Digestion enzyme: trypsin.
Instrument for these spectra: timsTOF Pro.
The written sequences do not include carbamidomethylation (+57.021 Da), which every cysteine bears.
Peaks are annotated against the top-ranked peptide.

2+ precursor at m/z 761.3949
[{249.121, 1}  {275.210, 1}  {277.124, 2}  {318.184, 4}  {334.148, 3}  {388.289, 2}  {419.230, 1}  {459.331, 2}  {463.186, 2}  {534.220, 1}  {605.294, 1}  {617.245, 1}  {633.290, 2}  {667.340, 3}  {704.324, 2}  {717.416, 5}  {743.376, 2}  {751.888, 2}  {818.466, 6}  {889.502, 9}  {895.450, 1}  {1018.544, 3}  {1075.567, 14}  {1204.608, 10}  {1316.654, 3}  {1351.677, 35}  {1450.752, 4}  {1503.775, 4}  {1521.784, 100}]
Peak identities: 275.210 -> y2 +KK; 388.289 -> y3 +L; 459.331 -> y4 +A; 717.416 -> y6 +EE; 818.466 -> y7 +T; 889.502 -> y8 +A; 1018.544 -> y9 +E; 1075.567 -> y10 +G; 1204.608 -> y11 +E; 1351.677 -> y12 +F; 1450.752 -> y13 +V; 318.184 -> b3 +AVF; 633.290 -> b6 +EGE; 704.324 -> b7 +A; 667.340 -> y12-H2O^2; 605.294 -> a6; 1521.784 -> precursor; 463.186 -> int(FEGE)
Peptide call: AVFEGEATEEALKK, 99%
Formula: C67H108N16O24; Explained intensity: 90%; Cleavages seen: 11 of 13; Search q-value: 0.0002; Order taken from the database: none